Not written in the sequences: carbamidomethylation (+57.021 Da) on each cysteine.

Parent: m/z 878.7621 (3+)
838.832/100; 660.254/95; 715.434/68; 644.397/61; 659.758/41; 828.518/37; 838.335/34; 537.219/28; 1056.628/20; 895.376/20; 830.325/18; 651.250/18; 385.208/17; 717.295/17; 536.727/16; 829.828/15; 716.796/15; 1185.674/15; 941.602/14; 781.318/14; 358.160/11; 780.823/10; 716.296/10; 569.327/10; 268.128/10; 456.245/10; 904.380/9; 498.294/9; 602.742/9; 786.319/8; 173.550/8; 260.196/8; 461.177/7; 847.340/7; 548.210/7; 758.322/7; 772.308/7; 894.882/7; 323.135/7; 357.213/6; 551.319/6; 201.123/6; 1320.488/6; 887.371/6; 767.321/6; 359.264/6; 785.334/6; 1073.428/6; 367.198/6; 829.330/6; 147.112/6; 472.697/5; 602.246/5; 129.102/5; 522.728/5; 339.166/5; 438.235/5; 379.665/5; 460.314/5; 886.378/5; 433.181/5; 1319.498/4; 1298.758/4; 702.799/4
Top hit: QPDHSTHTGEMDLEDLIAPSTVIK
P(correct): 99%
Competing matches: none in contention
PTMs: none
Calculated mass: 2633.2643 Da
Matched intensity: 82%
Bonds covered: 11 of 23
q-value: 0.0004
Stretches of unproven order: Q1-D12, P19-S20
Explained peaks: 129.102: y1-H2O, 147.112: y1, 201.123: internal-TV, 260.196: y2, 323.135: b3-H2O, 358.160: internal-DLE, 359.264: y3, 385.208: internal-PSTV, 460.314: y4, 461.177: b4-NH3, 472.697: b9-NH3 2+, 498.294: internal-PSTVI, 536.727: b10-H2O 2+, 537.219: b10-NH3 2+, 548.210: b5-NH3, 602.246: b11-H2O 2+, 602.742: b11-NH3 2+, 644.397: y6, 659.758: b12-H2O 2+, 660.254: b12-NH3 2+, 715.434: y7, 716.296: b13-H2O 2+, 716.796: b13-NH3 2+, 717.295: b13-NH3 2+ iso1, 780.823: b14-H2O 2+, 781.318: b14-NH3 2+, 785.334: b7-H2O, 786.319: b7-NH3, 828.518: y8, 838.335: b15-H2O 2+, 838.832: b15-NH3 2+, 847.340: b15 2+, 886.378: b8-H2O, 887.371: b8-NH3, 894.882: b16-H2O 2+, 895.376: b16-NH3 2+, 941.602: y9, 1056.628: y10, 1073.428: b10-NH3, 1185.674: y11, 1298.758: y12, 1319.498: b12-NH3

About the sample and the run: enzyme=trypsin. The instrument used was Orbitrap Fusion.